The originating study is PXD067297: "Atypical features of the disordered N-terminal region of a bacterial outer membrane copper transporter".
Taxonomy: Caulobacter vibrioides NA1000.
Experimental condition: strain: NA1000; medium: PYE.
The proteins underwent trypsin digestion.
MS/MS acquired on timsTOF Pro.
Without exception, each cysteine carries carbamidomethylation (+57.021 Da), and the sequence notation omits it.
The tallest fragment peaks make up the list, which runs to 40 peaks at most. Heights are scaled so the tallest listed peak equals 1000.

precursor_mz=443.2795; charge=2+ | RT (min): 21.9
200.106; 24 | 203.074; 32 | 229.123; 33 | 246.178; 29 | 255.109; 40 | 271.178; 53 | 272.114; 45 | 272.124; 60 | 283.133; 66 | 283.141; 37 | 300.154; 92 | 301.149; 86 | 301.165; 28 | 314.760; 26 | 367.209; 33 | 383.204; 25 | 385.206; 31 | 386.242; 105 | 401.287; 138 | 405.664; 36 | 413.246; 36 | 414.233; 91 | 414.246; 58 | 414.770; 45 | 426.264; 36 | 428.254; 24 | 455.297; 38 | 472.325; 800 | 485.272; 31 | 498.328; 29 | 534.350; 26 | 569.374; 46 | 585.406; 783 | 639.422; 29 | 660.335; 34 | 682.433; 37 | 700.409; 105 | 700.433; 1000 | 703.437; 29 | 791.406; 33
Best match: GKDIAILR
Match probability: 0.99
PTMs: none; Formula: C39H72N12O11; Theoretical neutral mass: 884.5444 Da; Mass error: +0.1 ppm; Explained intensity: 77%; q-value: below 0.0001; Protein: Lipoprotein releasing system transmembrane protein lolE (CCNA_02007, A0A0H3C9A2); Location: 311-318; Neutral mass: 884.544 Da
Ion assignments: [(700.433, "y6"), (472.325, "y4"), (585.406, "y5"), (401.287, "y3"), (386.242, "a4"), (300.154, "int(DIA)"), (414.233, "b4"), (301.149, "b3"), (271.178, "y2-NH3"), (414.770, "y7^2"), (455.297, "y4-NH3"), (682.433, "y6-H2O"), (283.141, "b3-H2O"), (485.272, "b5")]